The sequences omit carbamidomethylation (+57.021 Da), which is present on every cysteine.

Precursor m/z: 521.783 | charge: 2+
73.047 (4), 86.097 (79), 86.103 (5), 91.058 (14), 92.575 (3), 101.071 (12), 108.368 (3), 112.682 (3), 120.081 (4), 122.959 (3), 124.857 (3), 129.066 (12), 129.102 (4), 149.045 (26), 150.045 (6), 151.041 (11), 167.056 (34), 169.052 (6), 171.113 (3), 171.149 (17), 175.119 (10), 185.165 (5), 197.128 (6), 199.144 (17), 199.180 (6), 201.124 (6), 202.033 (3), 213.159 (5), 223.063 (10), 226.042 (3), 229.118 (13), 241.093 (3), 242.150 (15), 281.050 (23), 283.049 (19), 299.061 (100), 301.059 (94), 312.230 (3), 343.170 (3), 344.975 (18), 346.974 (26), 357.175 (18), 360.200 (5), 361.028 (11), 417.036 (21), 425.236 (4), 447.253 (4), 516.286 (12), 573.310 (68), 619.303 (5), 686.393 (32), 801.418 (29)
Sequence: GALDLGGVANR
Reliability: 0.99
Calculated monoisotopic mass: 1041.5567 Da
Share of listed intensity explained: 35%
Cleavages seen: 7 of 10
Interpreted peaks: 175.119 y1 +R, 360.200 y3 +AN, 516.286 y5 +GV, 573.310 y6 +G, 686.393 y7 +L, 801.418 y8 +D, 129.066 b2 +GA, 242.150 b3 +L, 357.175 b4 +D, 343.170 y3-NH3, 101.071 a2, 86.097 Imm-L/I

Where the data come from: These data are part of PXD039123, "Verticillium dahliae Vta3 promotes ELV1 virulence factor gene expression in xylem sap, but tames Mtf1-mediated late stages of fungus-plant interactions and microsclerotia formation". Sample species: Verticillium dahliae JR2. Conditions of this sample: strain: JR2; material: mycelium; medium: potato dextrose medium; time: 5 days growth; extract: GFP-Trap pull-down eluate. Enzyme used for proteolysis: trypsin. Measured on Q Exactive HF. The software merged each recognised isotope cluster into one peak at charge 1.